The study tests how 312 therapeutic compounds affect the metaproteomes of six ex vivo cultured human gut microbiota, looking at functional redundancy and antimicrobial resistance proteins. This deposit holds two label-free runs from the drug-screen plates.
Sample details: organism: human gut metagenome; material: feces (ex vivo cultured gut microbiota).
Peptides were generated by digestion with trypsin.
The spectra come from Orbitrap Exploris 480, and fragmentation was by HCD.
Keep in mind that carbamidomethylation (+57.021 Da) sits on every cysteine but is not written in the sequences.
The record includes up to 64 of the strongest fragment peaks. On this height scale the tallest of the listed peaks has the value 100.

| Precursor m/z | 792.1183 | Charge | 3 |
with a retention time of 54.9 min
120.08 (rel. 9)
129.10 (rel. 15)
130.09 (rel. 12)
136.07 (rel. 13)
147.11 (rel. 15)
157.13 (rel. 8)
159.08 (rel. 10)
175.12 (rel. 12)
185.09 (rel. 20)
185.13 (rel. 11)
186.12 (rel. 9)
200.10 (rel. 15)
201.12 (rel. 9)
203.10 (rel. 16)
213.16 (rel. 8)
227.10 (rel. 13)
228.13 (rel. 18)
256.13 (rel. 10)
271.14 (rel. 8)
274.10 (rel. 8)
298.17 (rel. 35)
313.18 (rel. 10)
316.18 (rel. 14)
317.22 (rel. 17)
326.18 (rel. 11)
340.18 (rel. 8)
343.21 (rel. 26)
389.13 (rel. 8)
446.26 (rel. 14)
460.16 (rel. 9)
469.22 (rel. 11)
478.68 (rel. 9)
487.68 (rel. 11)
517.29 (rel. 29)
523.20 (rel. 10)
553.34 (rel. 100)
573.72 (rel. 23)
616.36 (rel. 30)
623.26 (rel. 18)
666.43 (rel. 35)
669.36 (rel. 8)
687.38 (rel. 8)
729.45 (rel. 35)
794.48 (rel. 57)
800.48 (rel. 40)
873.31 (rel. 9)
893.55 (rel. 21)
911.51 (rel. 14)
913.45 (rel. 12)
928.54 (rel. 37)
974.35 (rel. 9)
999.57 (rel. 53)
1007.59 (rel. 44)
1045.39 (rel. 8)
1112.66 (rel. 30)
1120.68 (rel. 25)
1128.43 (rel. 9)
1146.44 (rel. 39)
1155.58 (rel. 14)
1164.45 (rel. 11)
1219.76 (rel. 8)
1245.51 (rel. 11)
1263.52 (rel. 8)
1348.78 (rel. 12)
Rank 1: TTLLGSNPEIEVLNVQLPLPAR
Chance of being right: 99%
Precursor error: +2.7 ppm
Backbone bonds with an ion: 13 of 21
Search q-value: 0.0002
Explained peaks: y1 175.12 | b2-H2O 185.09 | b2 203.10 | internal VL 213.16 | internal PE 227.10 | internal LN 228.13 | b3-H2O 298.17 | b3 316.18 | y3-NH3 326.18 | internal PEI 340.18 | y3 343.21 | internal PEIE 469.22 | y5 553.34 | y6 666.43 | b7-H2O 669.36 | y7 794.48 | y8 893.55 | b9 913.45 | y9 1007.59 | y10 1120.68 | b11 1155.58 | y12 1348.78